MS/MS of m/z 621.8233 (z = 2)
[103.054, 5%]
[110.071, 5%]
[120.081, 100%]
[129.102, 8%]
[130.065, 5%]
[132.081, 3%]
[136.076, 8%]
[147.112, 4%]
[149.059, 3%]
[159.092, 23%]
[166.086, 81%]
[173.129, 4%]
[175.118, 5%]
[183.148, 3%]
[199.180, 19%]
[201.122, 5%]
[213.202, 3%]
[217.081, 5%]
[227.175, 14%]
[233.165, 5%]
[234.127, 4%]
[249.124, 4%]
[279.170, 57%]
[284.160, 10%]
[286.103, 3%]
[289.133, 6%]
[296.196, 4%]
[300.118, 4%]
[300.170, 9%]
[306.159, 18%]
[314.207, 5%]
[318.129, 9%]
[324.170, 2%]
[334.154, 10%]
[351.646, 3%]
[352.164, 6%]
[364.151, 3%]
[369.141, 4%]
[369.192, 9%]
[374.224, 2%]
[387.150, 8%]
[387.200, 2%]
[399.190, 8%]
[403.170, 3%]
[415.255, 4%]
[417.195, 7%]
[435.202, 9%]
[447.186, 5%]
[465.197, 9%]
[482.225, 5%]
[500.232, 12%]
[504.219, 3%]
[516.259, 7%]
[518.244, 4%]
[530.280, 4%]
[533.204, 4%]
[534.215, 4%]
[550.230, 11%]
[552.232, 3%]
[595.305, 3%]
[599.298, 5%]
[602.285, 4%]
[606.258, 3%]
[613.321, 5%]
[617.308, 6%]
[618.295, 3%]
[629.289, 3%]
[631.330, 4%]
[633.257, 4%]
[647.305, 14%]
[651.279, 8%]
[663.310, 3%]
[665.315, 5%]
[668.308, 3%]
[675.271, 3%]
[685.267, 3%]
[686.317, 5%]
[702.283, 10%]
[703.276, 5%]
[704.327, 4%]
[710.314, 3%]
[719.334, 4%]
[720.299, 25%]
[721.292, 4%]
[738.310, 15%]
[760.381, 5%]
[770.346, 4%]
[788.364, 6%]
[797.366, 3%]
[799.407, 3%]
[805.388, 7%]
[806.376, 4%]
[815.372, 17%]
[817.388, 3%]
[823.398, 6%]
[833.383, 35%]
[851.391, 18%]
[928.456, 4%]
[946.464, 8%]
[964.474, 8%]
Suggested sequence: WFTDTSIILF
Estimated confidence: 0.99
Monoisotopic mass: 1241.6332 Da; Precursor error: -0.9 ppm; Matched intensity: 61%; Measured neutral mass: 1241.632 Da; Order not fixed by the main ion series: W1-F2
Annotated peaks:
Imm-F: 120.08
Imm-W: 159.09
y(1): 166.09
internal SI-CO: 173.13
internal II-CO: 199.18
internal SI: 201.12
internal TD: 217.08
internal II: 227.18
internal FT: 249.12
y(2): 279.17
internal SII-H2O: 296.20
internal TDT-H2O: 300.12
a(2): 306.16
internal SII: 314.21
internal TDT: 318.13
b(2): 334.15
internal FTD: 364.15
internal TSII: 415.26
b(3)-H2O: 417.20
b(3): 435.20
internal FTDT: 465.20
b(4): 550.23
b(5): 651.28
a(6): 710.31
b(6)-H2O: 720.30
b(6): 738.31
a(7): 823.40
b(7)-H2O: 833.38
b(7): 851.39
b(8)-H2O: 946.46
b(8): 964.47

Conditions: The sample material stems from Mus musculus. Conditions of this sample: genotype: wild type; material: spleen; extract: integral membrane fraction (carbonate-extracted); time: adult. Enzyme used for proteolysis: trypsin.